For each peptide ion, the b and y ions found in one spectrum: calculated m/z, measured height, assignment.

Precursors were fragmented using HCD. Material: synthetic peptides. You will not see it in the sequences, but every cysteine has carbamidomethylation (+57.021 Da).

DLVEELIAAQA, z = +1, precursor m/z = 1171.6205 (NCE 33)
218.1135=5 [y2]
229.1183=38 [b2]
289.1506=4 [y3]
328.1867=35 [b3]
360.1878=2 [y4]
457.2293=30 [b4]
473.2718=2 [y5]
586.2719=100 [b5]
699.3560=95 [b6]
812.4400=22 [b7]
883.4771=13 [b8]
954.5142=2 [b9]

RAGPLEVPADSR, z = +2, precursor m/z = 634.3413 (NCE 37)
175.1190=9 [y1]
228.1455=1 [b2]
262.1510=100 [y2]
285.1670=1 [b3]
495.3038=2 [b5]
545.2678=6 [y5]
624.3464=17 [b6]
644.3362=5 [y6]
723.4148=9 [b7]
773.3788=2 [y7]
886.4629=2 [y8]
891.5047=3 [b9]
983.5156=2 [y9]
1006.5316=56 [b10]
1040.5371=4 [y10]
1093.5636=2 [b11]
1111.5742=6 [y11]

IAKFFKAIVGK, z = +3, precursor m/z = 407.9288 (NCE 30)
147.1128=21 [y1]
185.1284=31 [b2]
204.1343=74 [y2]
303.2027=58 [y3]
308.2130=6 [y6^2]
313.2234=7 [b3]
416.2867=31 [y4]
455.2815=32 [y8^2]
460.2918=18 [b4]
487.3239=56 [y5]
519.3289=62 [y9^2]
554.8475=100 [y10^2]
607.3602=16 [b5]
615.4188=21 [y6]
735.4552=8 [b6]
762.4872=41 [y7]
806.4923=12 [b7]
909.5557=63 [y8]

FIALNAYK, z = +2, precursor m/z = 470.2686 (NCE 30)
147.1128=6 [y1]
261.1598=17 [b2]
310.1761=12 [y2]
332.1969=4 [b3]
381.2133=9 [y3]
495.2562=10 [y4]
608.3402=13 [y5]
679.3774=100 [y6]
792.4614=12 [y7]

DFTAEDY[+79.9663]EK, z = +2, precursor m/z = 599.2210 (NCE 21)
147.1128=2 [y1]
263.1026=56 [b2]
276.1554=2 [y2]
364.1503=34 [b3]
417.6495=1 [y6^2]
435.1874=8 [b4]
468.1733=46 [y7^2]
519.1851=6 [y3]
541.7075=7 [y8^2]
564.2300=6 [b5]
634.2120=25 [y4]
679.2570=2 [b6]
763.2546=36 [y5]
834.2917=68 [y6]
935.3394=100 [y7]
1051.3292=1 [b8]